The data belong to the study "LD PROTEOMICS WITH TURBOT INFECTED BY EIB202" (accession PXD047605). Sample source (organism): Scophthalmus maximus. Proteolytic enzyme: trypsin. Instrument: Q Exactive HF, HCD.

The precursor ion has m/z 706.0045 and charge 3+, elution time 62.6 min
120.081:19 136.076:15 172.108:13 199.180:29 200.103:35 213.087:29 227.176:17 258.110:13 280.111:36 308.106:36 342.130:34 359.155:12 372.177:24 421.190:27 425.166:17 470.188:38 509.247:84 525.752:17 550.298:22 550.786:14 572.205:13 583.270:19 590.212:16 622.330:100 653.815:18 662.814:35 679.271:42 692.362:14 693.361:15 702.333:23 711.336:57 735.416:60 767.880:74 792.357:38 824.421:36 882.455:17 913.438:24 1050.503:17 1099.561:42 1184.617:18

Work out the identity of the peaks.
509.247 -> y4 | 622.330 -> y5 +I | 735.416 -> y6 +I | 882.455 -> y7 +M(+15.99) | 662.814 -> y11^2+ | 308.106 -> b2 +C(+57.02)F | 421.190 -> b3 +I | 679.271 -> b5 +EE | 792.357 -> b6 +I | 653.815 -> y11-H2O^2+ | 280.111 -> a2 | 199.180 -> internal-II-CO | 213.087 -> internal-PD | 227.176 -> internal-II | 342.130 -> internal-PDE | 372.177 -> internal-IEE | 590.212 -> internal-PDETM(+15.99) | 120.081 -> imm F | 136.076 -> imm Y

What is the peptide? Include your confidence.
C(+57.02)FIEEIPDETM(+15.99)IIGNYR, probable, 90%